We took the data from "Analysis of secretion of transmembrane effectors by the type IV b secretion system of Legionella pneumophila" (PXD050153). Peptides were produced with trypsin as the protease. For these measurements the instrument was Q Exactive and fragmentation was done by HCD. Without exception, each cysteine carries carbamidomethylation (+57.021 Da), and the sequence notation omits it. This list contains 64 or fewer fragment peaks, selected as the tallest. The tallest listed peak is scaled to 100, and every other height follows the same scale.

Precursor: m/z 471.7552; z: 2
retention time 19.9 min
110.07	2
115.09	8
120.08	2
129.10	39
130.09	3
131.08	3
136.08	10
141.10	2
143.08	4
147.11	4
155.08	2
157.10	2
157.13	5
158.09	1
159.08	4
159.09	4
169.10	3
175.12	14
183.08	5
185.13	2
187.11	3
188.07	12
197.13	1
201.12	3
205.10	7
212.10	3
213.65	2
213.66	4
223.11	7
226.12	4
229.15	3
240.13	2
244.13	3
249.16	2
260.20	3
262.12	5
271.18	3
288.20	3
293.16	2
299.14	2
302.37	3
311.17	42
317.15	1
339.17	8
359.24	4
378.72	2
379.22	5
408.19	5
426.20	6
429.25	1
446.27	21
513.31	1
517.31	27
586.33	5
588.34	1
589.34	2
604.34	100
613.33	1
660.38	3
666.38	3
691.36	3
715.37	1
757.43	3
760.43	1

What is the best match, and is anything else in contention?
(-17.03)-QAGVSASAIR
ID confidence: 99%
Also possible: none close

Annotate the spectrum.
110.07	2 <n/a>
115.09	8 <n/a>
120.08	2 <n/a>
129.10	39 <GV-CO internal>
130.09	3 <n/a>
131.08	3 <SA-CO internal>
136.08	10 <n/a>
141.10	2 <n/a>
143.08	4 <n/a>
147.11	4 <n/a>
155.08	2 <a2>
157.10	2 <GV internal>
157.13	5 <AI-CO internal>
158.09	1 <y1-NH3>
159.08	4 <SA internal>
159.09	4 <n/a>
169.10	3 <VS-H2O internal>
175.12	14 <y1>
183.08	5 <b2>
185.13	2 <AI internal>
187.11	3 <VS internal>
188.07	12 <n/a>
197.13	1 <n/a>
201.12	3 <n/a>
205.10	7 <n/a>
212.10	3 <a3>
213.65	2 <n/a>
213.66	4 <n/a>
223.11	7 <n/a>
226.12	4 <GVS-H2O internal>
229.15	3 <n/a>
240.13	2 <n/a>
244.13	3 <GVS internal>
249.16	2 <n/a>
260.20	3 <n/a>
262.12	5 <n/a>
271.18	3 <y2-NH3>
288.20	3 <y2>
293.16	2 <n/a>
299.14	2 <n/a>
302.37	3 <n/a>
311.17	42 <a4>
317.15	1 <SASA internal>
339.17	8 <b4>
359.24	4 <y3>
378.72	2 <n/a>
379.22	5 <n/a>
408.19	5 <b5-H2O>
426.20	6 <b5>
429.25	1 <y4-NH3>
446.27	21 <y4>
513.31	1 <n/a>
517.31	27 <y5>
586.33	5 <y6-H2O>
588.34	1 <n/a>
589.34	2 <n/a>
604.34	100 <y6>
613.33	1 <n/a>
660.38	3 <n/a>
666.38	3 <n/a>
691.36	3 <n/a>
715.37	1 <n/a>
757.43	3 <n/a>
760.43	1 <y8>

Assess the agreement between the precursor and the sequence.
The error is +3.0 ppm, given a calculated m/z of 471.7538.

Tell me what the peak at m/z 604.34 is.
That peak, m/z 604.34, is y6: the last 6 residues (SASAIR), charge 1+.

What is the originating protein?
Protein IcmE (DotG) (NCTC12000_00585, A0A378K1N3), residues 280 to 289; it is shared, with other genes numbering 3.